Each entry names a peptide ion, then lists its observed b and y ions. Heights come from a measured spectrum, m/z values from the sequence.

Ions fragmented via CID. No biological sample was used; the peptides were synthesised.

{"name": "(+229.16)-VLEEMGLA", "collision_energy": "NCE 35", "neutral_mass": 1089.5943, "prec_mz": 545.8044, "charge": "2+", "ions": {"391.201": [5, "y4"], "520.244": [5, "y5"], "831.448": [15, "b5"], "888.470": [100, "b6"]}}

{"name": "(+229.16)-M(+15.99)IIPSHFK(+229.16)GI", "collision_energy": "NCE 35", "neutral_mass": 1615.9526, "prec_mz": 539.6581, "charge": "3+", "ions": {"415.758": [70, "y5²⁺"], "462.762": [70, "b6²⁺"], "490.290": [40, "b2"], "507.800": [40, "y7²⁺"], "546.381": [80, "y3"], "603.374": [50, "b3"], "693.450": [100, "y4"], "787.459": [40, "b5"], "1014.593": [10, "y7"]}}

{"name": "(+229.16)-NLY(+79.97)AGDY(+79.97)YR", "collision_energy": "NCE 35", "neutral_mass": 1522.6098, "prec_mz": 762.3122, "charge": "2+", "ions": {"338.182": [6, "y2"], "344.213": [16, "b1"], "377.134": [2, "y5²⁺"], "457.297": [13, "b2"], "534.167": [2, "y7²⁺"], "581.212": [55, "y3"], "590.709": [1, "y8²⁺"], "696.239": [6, "y4"], "700.327": [28, "b3"], "753.260": [100, "y5"], "771.364": [5, "b4"], "824.297": [16, "y6"], "828.385": [5, "b5"], "943.412": [52, "b6"], "1067.327": [12, "y7"], "1180.411": [11, "y8"], "1186.442": [9, "b7"], "1349.505": [8, "b8"]}}

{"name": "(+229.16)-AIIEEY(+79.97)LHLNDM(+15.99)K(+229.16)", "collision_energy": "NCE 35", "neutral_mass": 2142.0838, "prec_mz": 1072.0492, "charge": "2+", "ions": {"301.207": [4, "b1"], "376.276": [16, "y1"], "414.291": [38, "b2"], "523.311": [62, "y2"], "527.375": [47, "b3"], "558.308": [1, "y7²⁺"], "638.338": [12, "y3"], "639.820": [3, "b8²⁺"], "656.418": [46, "b4"], "679.823": [1, "y8²⁺"], "744.344": [1, "y9²⁺"], "752.381": [31, "y4"], "753.384": [7, "b10²⁺"], "785.461": [41, "b5"], "808.865": [3, "y10²⁺"], "810.897": [5, "b11²⁺"], "865.465": [39, "y5"], "884.415": [3, "b12²⁺"], "921.949": [10, "y12²⁺"], "1002.524": [50, "y6"], "1028.490": [47, "b6"], "1115.608": [18, "y7"], "1141.574": [55, "b7"], "1278.633": [42, "b8"], "1358.638": [18, "y8"], "1391.717": [47, "b9"], "1487.680": [11, "y9"], "1505.760": [19, "b10"], "1616.723": [4, "y10"], "1620.787": [100, "b11"], "1729.807": [19, "y11"], "1767.823": [9, "b12"], "1842.891": [6, "y12"]}}

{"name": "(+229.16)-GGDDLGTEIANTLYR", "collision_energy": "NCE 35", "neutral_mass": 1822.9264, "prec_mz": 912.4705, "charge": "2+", "ions": {"287.192": [2, "b1"], "338.182": [1, "y2"], "344.213": [3, "b2"], "574.267": [100, "b4"], "666.357": [5, "y5"], "737.394": [12, "y6"], "744.373": [8, "b6"], "845.420": [7, "b7"], "850.478": [25, "y7"], "974.463": [30, "b8"], "979.521": [7, "y8"], "1080.568": [6, "y9"], "1087.547": [16, "b9"], "1137.590": [23, "y10"], "1158.584": [13, "b10"], "1250.674": [85, "y11"], "1272.627": [7, "b11"], "1365.701": [47, "y12"], "1373.675": [4, "b12"], "1480.728": [2, "y13"], "1486.759": [5, "b13"], "1537.749": [4, "y14"], "1649.822": [14, "b14"]}}

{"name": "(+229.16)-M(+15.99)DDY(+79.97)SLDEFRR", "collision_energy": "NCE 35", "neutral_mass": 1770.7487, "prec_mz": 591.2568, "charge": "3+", "ions": {"175.119": [18, "y1"], "239.648": [56, "y3²⁺"], "331.220": [2, "y2"], "361.683": [39, "y5²⁺"], "377.206": [7, "b1"], "418.225": [19, "y6²⁺"], "461.741": [33, "y7²⁺"], "478.288": [9, "y3"], "492.233": [25, "b2"], "607.260": [53, "b3"], "640.769": [100, "y9²⁺"], "698.282": [23, "y10²⁺"], "722.358": [2, "y5"], "799.326": [63, "b10²⁺"], "835.442": [2, "y6"], "850.289": [7, "b4"], "937.321": [18, "b5"], "1050.405": [16, "b6"], "1165.504": [53, "y8"], "1294.475": [9, "b8"], "1441.543": [2, "b9"]}}

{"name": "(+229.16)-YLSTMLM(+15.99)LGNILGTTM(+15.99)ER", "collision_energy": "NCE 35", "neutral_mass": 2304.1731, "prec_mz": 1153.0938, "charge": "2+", "ions": {"393.234": [40, "b1"], "506.318": [40, "b2"], "593.350": [40, "b3"], "694.397": [40, "b4"], "710.314": [40, "y6"], "823.398": [40, "y7"], "825.438": [60, "b5"], "938.522": [100, "b6"], "1050.525": [20, "y9"], "1085.557": [60, "b7"], "1107.546": [60, "y10"], "1198.641": [40, "b8"], "1220.630": [40, "y11"], "1367.666": [20, "y12"], "1369.706": [20, "b10"], "1480.750": [20, "y13"], "1482.790": [40, "b11"], "1595.874": [40, "b12"]}}

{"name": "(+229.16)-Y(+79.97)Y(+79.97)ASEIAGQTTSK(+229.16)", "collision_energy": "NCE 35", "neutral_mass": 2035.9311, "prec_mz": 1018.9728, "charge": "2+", "ions": {"376.276": [39, "y1"], "425.745": [2, "y6²⁺"], "463.308": [17, "y2"], "473.200": [12, "b1"], "517.806": [2, "y8²⁺"], "564.355": [13, "y3"], "625.843": [1, "y10²⁺"], "661.362": [5, "y11²⁺"], "665.403": [29, "y4"], "716.230": [9, "b2"], "782.877": [5, "y12²⁺"], "787.267": [15, "b3"], "793.462": [15, "y5"], "850.483": [44, "y6"], "874.299": [7, "b4"], "921.520": [100, "y7"], "1003.341": [28, "b5"], "1034.604": [26, "y8"], "1116.425": [46, "b6"], "1163.647": [10, "y9"], "1187.462": [38, "b7"], "1244.484": [10, "b8"], "1250.679": [8, "y10"], "1321.716": [6, "y11"], "1372.542": [26, "b9"], "1473.590": [4, "b10"], "1564.746": [3, "y12"], "1574.638": [2, "b11"], "1661.670": [5, "b12"]}}

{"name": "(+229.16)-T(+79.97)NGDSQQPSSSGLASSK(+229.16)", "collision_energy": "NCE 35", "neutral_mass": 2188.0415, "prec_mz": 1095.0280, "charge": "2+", "ions": {"376.276": [10, "y1"], "411.184": [8, "b1"], "463.308": [7, "y2"], "525.227": [2, "b2"], "550.340": [16, "y3"], "582.249": [4, "b3"], "621.377": [12, "y4"], "697.276": [45, "b4"], "734.461": [5, "y5"], "746.894": [2, "y13²⁺"], "784.308": [3, "b5"], "791.482": [16, "y6"], "804.407": [2, "y14²⁺"], "832.918": [4, "y15²⁺"], "878.514": [14, "y7"], "889.940": [1, "y16²⁺"], "912.366": [8, "b6"], "965.547": [14, "y8"], "1040.425": [49, "b7"], "1052.578": [8, "y9"], "1137.478": [1, "b8"], "1149.631": [100, "y10"], "1224.510": [2, "b9"], "1277.690": [13, "y11"], "1311.542": [2, "b10"], "1405.748": [6, "y12"], "1455.595": [4, "b12"], "1492.781": [69, "y13"], "1568.679": [5, "b13"], "1607.807": [3, "y14"], "1639.716": [6, "b14"], "1664.829": [8, "y15"], "1778.872": [17, "y16"], "1813.780": [3, "b16"]}}

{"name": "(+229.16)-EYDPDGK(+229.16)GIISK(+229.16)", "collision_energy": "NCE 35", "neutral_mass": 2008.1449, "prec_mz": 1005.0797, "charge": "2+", "ions": {"359.213": [2, "b1"], "376.276": [14, "y1"], "463.308": [11, "y2"], "522.276": [6, "b2"], "552.381": [3, "y6²⁺"], "576.392": [5, "y3"], "580.892": [55, "y7²⁺"], "637.303": [94, "b3"], "638.405": [12, "y8²⁺"], "686.932": [79, "y9²⁺"], "689.476": [2, "y4"], "717.387": [3, "b9²⁺"], "734.356": [6, "b4"], "744.445": [2, "y10²⁺"], "746.497": [15, "y5"], "773.930": [12, "b10²⁺"], "817.445": [13, "b11²⁺"], "825.977": [9, "y11²⁺"], "849.383": [71, "b5"], "906.404": [5, "b6"], "1103.755": [3, "y6"], "1160.777": [78, "y7"], "1263.662": [15, "b7"], "1275.804": [3, "y8"], "1372.856": [100, "y9"], "1433.768": [5, "b9"], "1487.883": [1, "y10"], "1546.852": [12, "b10"], "1633.884": [4, "b11"], "1650.947": [3, "y11"]}}

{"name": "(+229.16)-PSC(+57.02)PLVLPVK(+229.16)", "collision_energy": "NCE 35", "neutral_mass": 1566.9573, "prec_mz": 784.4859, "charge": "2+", "ions": {"376.276": [41, "y1"], "414.255": [10, "b2"], "475.344": [6, "y2"], "572.397": [100, "y3"], "574.286": [40, "b3"], "577.862": [1, "y8²⁺"], "671.338": [8, "b4"], "685.481": [49, "y4"], "883.491": [64, "b6"], "897.633": [3, "y6"], "994.686": [48, "y7"], "996.575": [74, "b7"], "1093.628": [3, "b8"], "1154.717": [6, "y8"], "1192.696": [17, "b9"], "1241.749": [4, "y9"]}}

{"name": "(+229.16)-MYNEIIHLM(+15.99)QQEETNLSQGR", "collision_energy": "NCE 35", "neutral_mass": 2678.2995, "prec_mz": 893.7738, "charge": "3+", "ions": {"360.199": [5, "y3"], "361.211": [5, "b1"], "447.231": [22, "y4"], "517.249": [2, "y9²⁺"], "524.274": [5, "b2"], "560.315": [11, "y5"], "565.797": [81, "b7²⁺"], "622.339": [20, "b8²⁺"], "638.317": [8, "b3"], "645.308": [5, "y11²⁺"], "674.358": [20, "y6"], "695.857": [34, "b9²⁺"], "718.825": [6, "y12²⁺"], "759.886": [25, "b10²⁺"], "767.360": [47, "b4"], "775.406": [36, "y7"], "823.915": [16, "b11²⁺"], "843.897": [27, "y14²⁺"], "880.444": [42, "b5"], "900.439": [5, "y15²⁺"], "904.448": [28, "y8"], "952.958": [9, "b13²⁺"], "956.981": [6, "y16²⁺"], "993.528": [100, "b6"], "1003.482": [11, "b14²⁺"], "1021.502": [5, "y17²⁺"], "1033.491": [34, "y9"], "1060.503": [23, "b15²⁺"], "1078.524": [8, "y18²⁺"], "1117.045": [5, "b16²⁺"], "1130.587": [23, "b7"], "1160.055": [3, "y19²⁺"], "1160.561": [12, "b17²⁺"], "1161.549": [25, "y10"], "1224.590": [8, "b18²⁺"], "1243.671": [14, "b8"], "1253.101": [9, "b19²⁺"], "1289.608": [17, "y11"], "1390.706": [2, "b9"], "1436.643": [16, "y12"], "1549.728": [8, "y13"], "1686.786": [2, "y14"]}}